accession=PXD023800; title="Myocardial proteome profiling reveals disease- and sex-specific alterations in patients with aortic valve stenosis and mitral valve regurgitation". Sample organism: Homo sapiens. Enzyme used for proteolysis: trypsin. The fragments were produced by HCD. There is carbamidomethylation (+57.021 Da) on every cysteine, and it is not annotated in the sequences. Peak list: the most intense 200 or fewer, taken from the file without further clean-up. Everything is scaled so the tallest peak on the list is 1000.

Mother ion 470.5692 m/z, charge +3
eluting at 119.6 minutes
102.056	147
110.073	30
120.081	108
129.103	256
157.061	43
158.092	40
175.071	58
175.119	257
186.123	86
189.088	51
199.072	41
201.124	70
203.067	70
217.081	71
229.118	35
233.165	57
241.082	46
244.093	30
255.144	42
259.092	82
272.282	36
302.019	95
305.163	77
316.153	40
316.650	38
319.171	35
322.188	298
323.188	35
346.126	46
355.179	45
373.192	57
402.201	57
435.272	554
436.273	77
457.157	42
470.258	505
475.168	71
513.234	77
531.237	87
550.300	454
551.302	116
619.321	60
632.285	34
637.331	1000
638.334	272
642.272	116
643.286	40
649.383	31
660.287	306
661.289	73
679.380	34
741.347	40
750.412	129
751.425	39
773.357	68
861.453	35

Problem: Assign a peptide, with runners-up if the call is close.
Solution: GKSEEELSDLFR 0.99

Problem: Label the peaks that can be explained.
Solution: 102.056 -> E immonium; 120.081 -> F immonium; 158.092 -> y1-17; 175.071 -> internal-SD-28; 175.119 -> y1; 186.123 -> b2; 189.088 -> internal-SE-28; 199.072 -> internal-SE-18; 201.124 -> internal-LS; 203.067 -> internal-SD; 217.081 -> internal-SE; 229.118 -> internal-DL; 241.082 -> internal-EE-18; 255.144 -> b3-18; 259.092 -> internal-EE; 305.163 -> y2-17; 316.153 -> internal-LSD; 319.171 -> y5^2; 322.188 -> y2; 323.188 -> y2 iso1; 346.126 -> internal-SEE; 402.201 -> b4; 435.272 -> y3; 436.273 -> y3 iso1; 475.168 -> internal-SEEE; 513.234 -> b5-18; 531.237 -> b5; 550.300 -> y4; 551.302 -> y4 iso1; 619.321 -> y5-18; 632.285 -> a6; 637.331 -> y5; 638.334 -> y5 iso1; 642.272 -> b6-18; 660.287 -> b6; 661.289 -> b6 iso1; 750.412 -> y6; 773.357 -> b7; 861.453 -> y7-18

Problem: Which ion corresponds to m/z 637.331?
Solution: The ion y5 accounts for m/z 637.331: the last 5 residues (SDLFR), charge 1+.

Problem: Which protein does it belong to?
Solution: Troponin C, slow skeletal and cardiac muscles (TNNC1, P63316), residues 91 to 102.

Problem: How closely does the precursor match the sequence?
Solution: The calculated m/z is 470.5684, so the error is +1.7 ppm.